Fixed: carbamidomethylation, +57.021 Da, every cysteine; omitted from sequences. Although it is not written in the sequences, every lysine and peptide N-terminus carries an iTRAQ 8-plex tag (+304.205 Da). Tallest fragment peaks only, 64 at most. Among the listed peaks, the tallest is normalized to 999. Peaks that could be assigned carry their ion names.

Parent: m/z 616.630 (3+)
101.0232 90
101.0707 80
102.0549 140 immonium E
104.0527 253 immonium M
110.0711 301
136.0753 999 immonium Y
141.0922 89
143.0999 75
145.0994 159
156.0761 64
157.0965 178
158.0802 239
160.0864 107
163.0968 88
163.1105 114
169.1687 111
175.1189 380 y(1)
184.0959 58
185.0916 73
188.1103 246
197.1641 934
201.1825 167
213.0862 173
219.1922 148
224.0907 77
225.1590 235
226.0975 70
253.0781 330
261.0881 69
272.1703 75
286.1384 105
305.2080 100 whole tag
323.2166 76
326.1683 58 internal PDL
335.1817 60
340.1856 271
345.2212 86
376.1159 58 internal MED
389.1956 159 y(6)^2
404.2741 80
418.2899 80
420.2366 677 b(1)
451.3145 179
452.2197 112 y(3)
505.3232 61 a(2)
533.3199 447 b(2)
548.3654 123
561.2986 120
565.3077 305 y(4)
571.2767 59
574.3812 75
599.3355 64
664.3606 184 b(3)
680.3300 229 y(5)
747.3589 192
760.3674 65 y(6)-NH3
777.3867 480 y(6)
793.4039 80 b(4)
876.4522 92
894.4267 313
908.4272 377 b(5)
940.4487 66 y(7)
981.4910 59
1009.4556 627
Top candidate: DIMEDYPDLYNR
Confidence: 99%
PTMs: only the fixed ones; Formula: C74[13C]7H122N19[15N]O27S; Calculated monoisotopic mass: 1846.8714 Da; Explained intensity: 43%; Backbone bonds with an ion: 10 of 11; Source protein: Very-long-chain (3R)-3-hydroxyacyl-CoA dehydratase (C7M84_023929, A0A3R7PUF3); Residues: 124-135; Neutral mass: 1846.868 Da; Residues the ladder does not order: Y10-N11

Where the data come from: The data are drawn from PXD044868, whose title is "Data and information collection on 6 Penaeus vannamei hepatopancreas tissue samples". Sample origin: Penaeus vannamei. The digestion used trypsin. Instrument = Q Exactive HF.